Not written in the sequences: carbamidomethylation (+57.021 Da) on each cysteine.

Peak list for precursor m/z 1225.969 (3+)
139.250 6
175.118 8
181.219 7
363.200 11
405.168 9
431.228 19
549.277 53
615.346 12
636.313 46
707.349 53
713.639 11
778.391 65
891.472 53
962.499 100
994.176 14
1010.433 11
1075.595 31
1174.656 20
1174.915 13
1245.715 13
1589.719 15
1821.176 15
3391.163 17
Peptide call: EYLAEIM[Oxidation]FESFNVPGLYIAVQAVLALAASWTSR
Certainty: 90%
PTMs: oxidation on M7; Intensity explained: 81%; Bond coverage: 12 of 32; Source protein: Actin-related protein 3B (ACTR3B, Q9P1U1); Location: 124-156; Species: Homo sapiens; Order not fixed by the main ion series: E1-V13, P14-Q21, T31-S32
Peak assignments:
175.118  y1
363.200  y3
431.228  int PGLY
549.277  y4
636.313  y5
707.349  y6
778.391  y7
891.472  y8
962.499  y9
1075.595  y10
1174.656  y11
1245.715  y12
1589.719  b13

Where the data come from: The sample under study is from Homo sapiens. Enzyme: trypsin. Which fragmentation method? HCD.